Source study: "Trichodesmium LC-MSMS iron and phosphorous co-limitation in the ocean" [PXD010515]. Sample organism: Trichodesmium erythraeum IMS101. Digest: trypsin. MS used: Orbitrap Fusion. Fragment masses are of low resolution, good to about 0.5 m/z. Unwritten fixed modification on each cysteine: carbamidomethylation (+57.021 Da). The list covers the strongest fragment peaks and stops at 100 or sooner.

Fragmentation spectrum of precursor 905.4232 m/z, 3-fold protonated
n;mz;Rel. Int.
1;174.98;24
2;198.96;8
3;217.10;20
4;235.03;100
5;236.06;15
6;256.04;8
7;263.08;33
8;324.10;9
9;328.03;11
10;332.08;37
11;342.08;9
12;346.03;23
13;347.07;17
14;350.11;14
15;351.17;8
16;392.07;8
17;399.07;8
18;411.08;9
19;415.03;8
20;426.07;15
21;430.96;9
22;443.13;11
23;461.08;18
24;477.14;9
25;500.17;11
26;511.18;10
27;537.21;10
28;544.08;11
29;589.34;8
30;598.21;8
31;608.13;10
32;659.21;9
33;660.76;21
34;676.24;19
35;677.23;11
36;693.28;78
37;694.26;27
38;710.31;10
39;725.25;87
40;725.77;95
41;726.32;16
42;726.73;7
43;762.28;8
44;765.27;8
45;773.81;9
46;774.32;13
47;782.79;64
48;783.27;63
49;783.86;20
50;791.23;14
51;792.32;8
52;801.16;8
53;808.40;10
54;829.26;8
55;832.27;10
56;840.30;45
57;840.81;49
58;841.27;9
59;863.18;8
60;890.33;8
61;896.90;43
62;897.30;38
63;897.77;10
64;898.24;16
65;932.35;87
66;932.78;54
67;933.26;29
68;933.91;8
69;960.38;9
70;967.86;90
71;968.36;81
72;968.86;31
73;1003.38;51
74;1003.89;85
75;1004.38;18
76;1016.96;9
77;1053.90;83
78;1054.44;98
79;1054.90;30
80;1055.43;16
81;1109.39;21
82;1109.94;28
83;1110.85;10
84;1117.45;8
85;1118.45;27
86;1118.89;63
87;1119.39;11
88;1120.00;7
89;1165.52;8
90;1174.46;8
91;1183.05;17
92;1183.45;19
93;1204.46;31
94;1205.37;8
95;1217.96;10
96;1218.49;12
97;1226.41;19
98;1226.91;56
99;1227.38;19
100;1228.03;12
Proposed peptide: DFSEETAAAIDDEVSNLVDQAYRR - 99%
PTMs: none
Molecular formula: C114H176N32O45
Theoretical neutral mass: 2713.2467 Da
Intensity explained: 45%
Bonds covered: 14 of 23
Protein match: ATP-dependent zinc metalloprotease FtsH (ftsH, Q10Y67)
Location: 545-568
Measured neutral mass: 2713.248 Da
Assignments:
a2 235.03
y19(2+) 1054.44
y12(2+) 725.77
y17(2+) 967.86
y16(2+) 932.35
y18(2+) 1003.89
y5 693.28
y13(2+) 782.79
y20(2+) 1118.89
y22(2+) 1226.91
y14(2+) 840.81
y15(2+) 896.90
b3-H2O 332.08
b2 263.08
y5 iso1 694.26
y1 174.98
b4-H2O 461.08
y21(2+) 1183.05
b15(2+) or y6-NH3 791.23
b3 350.11
b5 608.13
y6 808.40
b7-H2O 762.28
y9-NH3 1117.45